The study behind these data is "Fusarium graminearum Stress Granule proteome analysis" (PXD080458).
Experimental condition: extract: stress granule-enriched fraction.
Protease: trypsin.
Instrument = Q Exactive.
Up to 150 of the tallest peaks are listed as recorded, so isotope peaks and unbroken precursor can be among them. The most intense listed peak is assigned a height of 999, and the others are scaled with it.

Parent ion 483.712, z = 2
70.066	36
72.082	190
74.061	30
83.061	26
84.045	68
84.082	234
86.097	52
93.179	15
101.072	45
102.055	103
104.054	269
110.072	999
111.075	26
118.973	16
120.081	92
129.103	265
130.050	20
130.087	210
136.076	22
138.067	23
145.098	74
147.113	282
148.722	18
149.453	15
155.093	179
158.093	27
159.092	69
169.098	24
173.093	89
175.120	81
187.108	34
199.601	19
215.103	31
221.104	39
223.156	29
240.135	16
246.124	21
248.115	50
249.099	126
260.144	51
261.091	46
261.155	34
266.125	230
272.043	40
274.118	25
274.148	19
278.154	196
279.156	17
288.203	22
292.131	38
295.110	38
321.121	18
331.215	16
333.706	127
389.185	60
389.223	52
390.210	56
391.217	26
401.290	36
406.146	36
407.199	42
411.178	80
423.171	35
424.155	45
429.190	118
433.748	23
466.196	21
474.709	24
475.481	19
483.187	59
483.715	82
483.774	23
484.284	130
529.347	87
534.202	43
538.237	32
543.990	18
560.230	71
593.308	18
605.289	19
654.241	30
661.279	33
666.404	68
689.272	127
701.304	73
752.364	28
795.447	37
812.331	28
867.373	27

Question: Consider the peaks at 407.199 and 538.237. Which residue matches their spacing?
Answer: Observed difference: 131.038. Matching residue: methionine (M). Residue mass: 131.040.

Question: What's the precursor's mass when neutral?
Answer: 965.409 Da. Working: subtract the proton mass 1.00728 from the m/z, then multiply by 2.

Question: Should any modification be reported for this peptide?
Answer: Negative.

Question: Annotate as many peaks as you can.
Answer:
* 147.113 = y1
* 278.154 = y2
* 407.199 = y3
* 538.237 = y4
* 701.304 = y5
* 266.125 = b2
* 429.190 = b3
* 560.230 = b4
* 689.272 = b5
* 129.103 = y1-H2O
* 130.087 = y1-NH3
* 260.144 = y2-H2O
* 389.185 = y3-H2O
* 812.331 = y6-NH3
* 248.115 = b2-H2O
* 249.099 = b2-NH3
* 411.178 = b3-H2O
* 661.279 = a5
* 474.709 = parent-H2O++
* 483.715 = parent++
* 261.091 = ME internal
* 292.131 = QY internal
* 295.110 = YM internal
* 406.146 = YME-H2O internal
* 423.171 = QYM internal
* 424.155 = YME internal
* 84.045 = Imm-E-H2O
* 84.082 = Imm-K-NH3
* 101.072 = Imm-Q
* 102.055 = Imm-E
* 104.054 = Imm-M
* 110.072 = Imm-H
* 136.076 = Imm-Y
* 111.075 = Imm-H iso1
* 279.156 = y2 iso1

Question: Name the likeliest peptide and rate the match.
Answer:
1. HQYMEMK | very high, 99%
Another precursor seems to contribute: TAEHQLLR/2 at m/z 484.27, with b2 173.093, y1 175.120, y2 288.203, y3 401.290, y4 529.347, y5 666.404, y6 795.447